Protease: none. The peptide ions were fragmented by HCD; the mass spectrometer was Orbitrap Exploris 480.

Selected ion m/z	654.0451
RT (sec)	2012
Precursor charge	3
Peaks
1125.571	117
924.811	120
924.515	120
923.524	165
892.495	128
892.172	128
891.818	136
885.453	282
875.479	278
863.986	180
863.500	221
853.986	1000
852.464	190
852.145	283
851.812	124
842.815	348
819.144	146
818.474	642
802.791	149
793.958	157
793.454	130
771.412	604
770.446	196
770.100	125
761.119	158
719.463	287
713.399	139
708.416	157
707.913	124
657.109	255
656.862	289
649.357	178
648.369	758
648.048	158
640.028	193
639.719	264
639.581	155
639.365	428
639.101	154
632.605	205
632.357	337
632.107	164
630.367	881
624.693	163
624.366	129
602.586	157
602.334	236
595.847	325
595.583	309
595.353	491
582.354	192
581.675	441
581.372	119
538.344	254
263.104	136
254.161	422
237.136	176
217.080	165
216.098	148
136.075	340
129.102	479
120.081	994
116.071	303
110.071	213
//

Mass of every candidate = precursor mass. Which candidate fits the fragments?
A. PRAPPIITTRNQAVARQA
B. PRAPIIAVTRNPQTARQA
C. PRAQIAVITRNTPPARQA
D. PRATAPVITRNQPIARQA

Best fit: B

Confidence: 99%
Ion assignments: 237.136 = b2-NH3 | 254.161 = b2 | 538.344 = b10++ | 595.353 = b11++ | 648.048 = precursor-H2O+++ | 648.369 = precursor-NH3+++ | 656.862 = y12++ | 707.913 = b13++ | 708.416 = b13++ 13C | 713.399 = y13++ | 719.463 = b7 | 771.412 = y7 | 793.958 = b15++ | 818.474 = y15++ | 853.986 = y16++ | 863.500 = b16-NH3++ | 885.453 = y8 | 923.524 = y17-NH3++ | 1125.571 = y10-NH3